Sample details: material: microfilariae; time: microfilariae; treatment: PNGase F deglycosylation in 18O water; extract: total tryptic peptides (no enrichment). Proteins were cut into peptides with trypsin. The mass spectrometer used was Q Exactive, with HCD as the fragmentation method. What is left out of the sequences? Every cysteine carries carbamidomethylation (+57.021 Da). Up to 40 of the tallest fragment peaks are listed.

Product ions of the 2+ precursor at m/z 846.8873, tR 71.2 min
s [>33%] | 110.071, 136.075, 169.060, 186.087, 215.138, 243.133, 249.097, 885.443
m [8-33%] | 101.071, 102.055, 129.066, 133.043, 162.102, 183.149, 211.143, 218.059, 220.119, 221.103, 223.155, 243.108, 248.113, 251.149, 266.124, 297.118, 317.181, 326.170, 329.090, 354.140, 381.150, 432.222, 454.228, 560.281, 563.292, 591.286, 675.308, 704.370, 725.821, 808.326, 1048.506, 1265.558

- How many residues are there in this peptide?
  14 residues in total.

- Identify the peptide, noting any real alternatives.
  1) IEGQGCYPLDQHLY - 0.99

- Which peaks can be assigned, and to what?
  885.443 y7, 110.071 H immonium, 215.138 a2, 243.133 b2, 186.087 int. GQ, 136.075 Y immonium, 326.170 int. PLD, 1265.558 y10, 251.149 int. HL, 1048.506 y8, 591.286 int. PLDQH, 223.155 int. HL-CO, 183.149 int. PL-CO, 704.370 int. PLDQHL, 432.222 y3, 101.071 Q immonium, 725.821 y12 2+, 454.228 int. PLDQ, 675.308 y5, 381.150 int. DQH, 218.059 int. GC, 808.326 b7, 211.143 int. PL, 560.281 y4, 243.108 int. GQG, 133.043 C(cam) immonium, 102.055 E immonium, 266.124 int. QH

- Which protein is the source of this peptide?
  BMA-ZYX-1 (Bma-zyx-1, A0A7I4KHH8), residues 179 to 192.